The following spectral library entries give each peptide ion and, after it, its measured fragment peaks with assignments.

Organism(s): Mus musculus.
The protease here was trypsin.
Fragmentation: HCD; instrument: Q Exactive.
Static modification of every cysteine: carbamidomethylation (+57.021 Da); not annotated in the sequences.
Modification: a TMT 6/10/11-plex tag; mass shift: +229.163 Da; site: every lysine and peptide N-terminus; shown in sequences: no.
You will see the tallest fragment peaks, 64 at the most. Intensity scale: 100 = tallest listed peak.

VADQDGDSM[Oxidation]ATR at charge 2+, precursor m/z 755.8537
112.087	3	Imm-R-17
116.071	2	?
144.077	2	?
158.092	5	y1-17
173.092	2	?
173.150	3	?
175.119	22	y1
175.156	2	?
176.160	2	?
188.159	2	?
230.170	42	tag ion
259.140	12	y2-17
276.166	4	y2
284.135	5	?
301.243	23	a1
329.238	26	b1
330.177	4	y3-17
345.188	6	?
347.203	5	y3
372.280	2	a2
373.182	2	?
379.697	2	?
400.275	11	b2
404.225	11	?
418.286	2	?
430.241	2	y4-64
443.317	2	?
487.307	2	a3
499.225	5	?
515.302	36	b3
517.272	42	y5-64
581.271	6	y5
615.365	2	a4
643.360	7	b4
689.320	28	y7-64
701.841	4	?
714.848	5	?
723.853	100	precursor-64(2+)
730.391	3	a5
748.340	3	?
753.318	4	y7
758.387	22	b5
804.346	3	y8-64
815.407	4	b6
858.451	6	?
914.397	3	?
915.378	4	?
930.435	24	b7
932.405	18	y9-64
947.460	2	?
989.474	5	a8
999.455	3	b8-18
1017.466	7	b8
1047.433	5	y10-64
1100.509	4	b9-64
1118.469	16	y11-64
1171.541	2	b10-64
1217.538	4	b10-18
1271.550	2	?
1272.557	3	?
1274.557	3	?
1288.576	6	?
1289.576	12	?
1291.585	10	?
Confidence: very high

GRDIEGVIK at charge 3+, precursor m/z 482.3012
102.055	24	Imm-E
110.071	88	?
120.081	7	?
136.075	100	?
173.149	7	?
175.119	9	?
175.156	5	?
183.149	6	?
188.159	6	?
218.149	8	?
219.146	6	?
221.160	10	?
222.147	8	b2(2+)
222.157	7	?
230.170	78	tag ion
231.155	8	?
243.671	32	?
248.180	50	?
257.139	11	?
269.113	7	?
273.212	5	?
279.663	57	b3(2+)
285.134	7	?
301.117	10	?
301.207	17	?
313.694	12	?
367.229	12	?
376.275	97	y1
386.728	18	?
400.726	18	b5(2+)
413.734	6	?
429.236	22	b6(2+)
464.773	24	?
467.281	17	?
478.771	14	b7(2+)
485.291	33	?
489.359	67	y2
521.314	6	?
535.313	8	b8(2+)
541.292	45	b3-17
544.318	11	?
558.319	6	b3
588.427	8	y3
608.366	6	?
635.873	6	?
643.883	12	?
644.384	29	?
645.448	28	y4
654.377	23	b4-17
667.432	22	?
695.427	20	?
774.490	9	y5
783.417	8	b5-17
800.444	5	b5
840.439	25	b6-17
857.465	9	b6
887.578	6	y6
928.539	15	a7
939.507	6	b7-17
956.534	13	b7
1041.625	9	a8
1069.621	5	b8
1130.636	9	?
1134.658	5	?
Confidence: very high

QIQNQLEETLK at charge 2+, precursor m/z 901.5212
102.055	12	Imm-E
110.071	6	?
120.081	14	?
138.055	6	?
167.081	7	?
173.149	10	?
175.156	7	?
176.159	7	?
185.092	8	?
188.159	7	?
190.053	59	?
195.076	7	?
199.107	9	?
203.102	6	internal-ET-28
212.103	13	?
213.087	17	internal-ET-18
227.102	16	?
230.170	100	tag ion
231.097	9	internal-ET
241.082	10	internal-EE-18
248.181	10	?
259.092	10	internal-EE
313.150	7	?
319.095	8	?
324.118	7	?
330.233	24	a1
342.129	10	?
356.144	14	?
358.228	73	b1
376.275	58	y1
402.132	13	?
420.142	6	?
433.297	29	?
439.181	11	?
441.162	9	?
443.317	11	a2
471.313	29	b2
489.359	15	y2
531.174	7	?
580.365	24	?
590.406	21	y3
599.371	20	b3
713.413	16	b4
719.450	16	y4
730.440	7	?
766.429	13	?
813.478	6	a5
841.472	22	b5
848.492	16	y5
880.471	7	?
893.010	17	precursor-17(2+)
954.556	11	b6
961.575	12	y6
981.518	7	?
1083.597	13	b7
1089.632	6	y7
1203.678	11	y8
1212.641	12	b8
1313.691	9	b9
1331.740	8	y9
1444.813	11	y10
1643.915	7	?
1644.915	14	?
1646.928	10	?
Confidence: very high

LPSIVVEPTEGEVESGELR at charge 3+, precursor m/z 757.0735
102.055	19	Imm-E
110.071	7	?
158.092	9	y1-17
171.112	20	internal-PT-28
171.149	6	?
175.119	33	y1
181.097	23	internal-PT-18
187.071	9	internal-EG
199.107	17	internal-PT
201.123	6	internal-SI
209.092	6	?
229.118	12	internal-VE
230.170	81	tag ion
231.097	8	internal-TE
248.180	6	?
271.176	6	y2-17
288.202	31	y2
298.175	6	internal-PSI
301.243	28	?
310.114	6	?
310.139	15	?
315.259	18	a1
328.124	11	?
329.238	61	?
343.253	59	b1
370.249	8	?
376.275	16	?
414.327	6	?
427.193	7	?
442.322	35	?
447.312	6	?
474.266	8	y4
509.327	8	b3-18
514.213	6	internal-PTEGE
527.338	30	b3
539.338	6	?
561.298	27	y5
610.411	13	?
612.426	21	a4
622.411	7	b4-18
640.422	100	b4
690.340	21	y6
711.496	7	a5
739.490	92	b5
789.408	23	y7
838.557	26	b6
903.500	7	?
904.504	8	?
918.450	7	y8
967.600	24	b7
970.528	6	?
975.470	36	y9
1071.592	25	?
1072.595	53	?
1104.515	16	y10
1184.677	7	?
1185.679	23	?
1205.563	13	y11
1284.746	6	?
1285.604	6	?
1302.615	34	y12
1355.783	8	?
1356.786	13	?
1358.794	12	?
Confidence: very high

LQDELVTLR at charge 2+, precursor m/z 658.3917
101.071	6	Imm-Q
102.055	5	Imm-E
110.071	11	?
112.087	8	Imm-R-17
115.087	7	?
116.071	8	?
120.081	6	?
136.075	6	?
156.113	7	?
157.108	4	y1-18
158.092	19	y1-17
173.149	7	?
175.119	92	y1
176.159	7	?
186.153	6	?
187.144	17	internal-TL-28
188.159	8	?
201.123	4	internal-VT
215.139	13	internal-TL
230.170	100	tag ion
244.092	5	internal-QD
248.180	10	?
271.176	13	y2-17
288.203	9	y2
296.196	4	?
315.259	25	a1
343.254	30	b1
358.160	5	internal-DEL
372.224	9	y3-17
373.135	7	internal-QDE
376.275	9	?
389.250	9	y3
471.314	13	b2
486.218	5	internal-QDEL
488.315	5	y4
514.794	4	?
544.333	7	?
545.339	11	?
586.339	44	b3
601.403	18	y5
626.351	13	?
636.379	9	?
649.386	6	precursor-18(2+)
687.385	7	a4
715.381	58	b4
730.445	43	y6
800.471	8	a5
828.465	55	b5
845.472	10	y7
899.539	4	a6
927.533	26	b6
955.517	5	y8-18
956.500	4	y8-17
973.529	21	y8
984.559	4	?
1010.570	15	b7-18
1028.582	10	b7
1086.614	13	?
1140.626	8	?
1143.635	7	?
1157.652	20	?
1158.650	42	?
1160.661	21	?
1161.658	21	?
Confidence: very high

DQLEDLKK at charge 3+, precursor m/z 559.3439
101.071	4	Imm-Q
102.055	4	Imm-E
110.071	29	?
120.081	11	?
133.043	4	?
155.126	5	?
156.123	8	?
158.092	4	?
158.129	4	?
158.136	5	?
173.149	11	?
175.119	27	?
175.156	5	?
176.159	10	?
186.153	6	?
188.159	10	?
229.166	5	?
230.170	100	tag ion
248.180	72	?
273.212	9	?
287.191	4	?
345.197	37	b1
367.269	5	y2(2+)
376.275	33	y1
423.310	4	?
423.812	77	y3(2+)
445.260	9	a2
473.255	20	b2
481.325	9	y4(2+)
529.317	8	?
545.845	7	y5(2+)
553.669	4	precursor-17(3+)
576.408	4	?
586.338	11	b3
602.387	8	y6(2+)
618.370	4	?
636.881	4	?
650.877	9	b7(2+)
657.413	4	y7-18(2+)
657.905	9	y7-17(2+)
659.885	12	?
661.681	4	?
666.417	19	y7(2+)
688.490	6	?
689.491	11	?
691.502	10	?
714.889	11	?
715.380	14	b4
723.932	19	?
733.534	4	y2
750.943	8	?
752.443	10	?
759.450	36	?
759.950	72	?
804.518	4	?
830.407	53	b5
943.491	7	b6
1145.634	4	?
1349.764	4	?
1359.767	10	?
1361.767	14	?
1363.764	6	?
1365.786	16	?
1367.782	10	?
Confidence: very high